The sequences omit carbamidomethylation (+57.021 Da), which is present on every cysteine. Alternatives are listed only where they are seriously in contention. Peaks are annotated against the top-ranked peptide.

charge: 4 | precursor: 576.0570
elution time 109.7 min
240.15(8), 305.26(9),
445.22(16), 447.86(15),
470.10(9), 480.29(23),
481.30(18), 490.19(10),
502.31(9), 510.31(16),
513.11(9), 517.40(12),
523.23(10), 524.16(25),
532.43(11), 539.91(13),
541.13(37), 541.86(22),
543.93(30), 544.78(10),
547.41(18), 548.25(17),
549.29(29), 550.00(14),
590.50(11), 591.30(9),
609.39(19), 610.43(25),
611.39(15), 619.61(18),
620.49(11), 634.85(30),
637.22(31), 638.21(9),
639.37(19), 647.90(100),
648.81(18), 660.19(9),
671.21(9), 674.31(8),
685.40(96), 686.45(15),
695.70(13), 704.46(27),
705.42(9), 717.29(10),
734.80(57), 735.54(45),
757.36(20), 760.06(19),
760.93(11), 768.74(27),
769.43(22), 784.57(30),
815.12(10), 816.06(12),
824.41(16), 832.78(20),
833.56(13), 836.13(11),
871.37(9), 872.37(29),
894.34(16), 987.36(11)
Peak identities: y3+ +YPR(+10) = 445.22; y8++ = 541.13; y10++ +NV = 647.90; y11++ +I = 704.46; b5+ = 524.16; b6+ +I = 637.22; b8+ +QE = 894.34; b8++ = 447.86; b15++ = 836.13; b6+ iso1 = 638.21
Best match: K(+8)GGSWIQEINVAEK(+8)NWYPR(+10)
ID confidence: near certain, 99%
Modifications: a heavy SILAC label on K1, a heavy SILAC label on K14 and a heavy SILAC label on R19
Chemical formula: C86[13C]18H155N21[15N]8O29
Monoisotopic mass: 2300.1912 Da
Mass error: +3.3 ppm
Backbone bonds with an ion: 7 of 18
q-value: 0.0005
Protein match: DNA-dependent protein kinase catalytic subunit (PRKDC, P78527)
Measured neutral mass: 2300.199 Da

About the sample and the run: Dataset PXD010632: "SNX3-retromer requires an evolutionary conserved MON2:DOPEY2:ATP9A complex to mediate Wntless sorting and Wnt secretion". The biological material was derived from Homo sapiens. enzyme=trypsin. Mass spectrometer LTQ Orbitrap Velos, fragmentation CID. The fragment scans are low resolution (about ±0.5 m/z).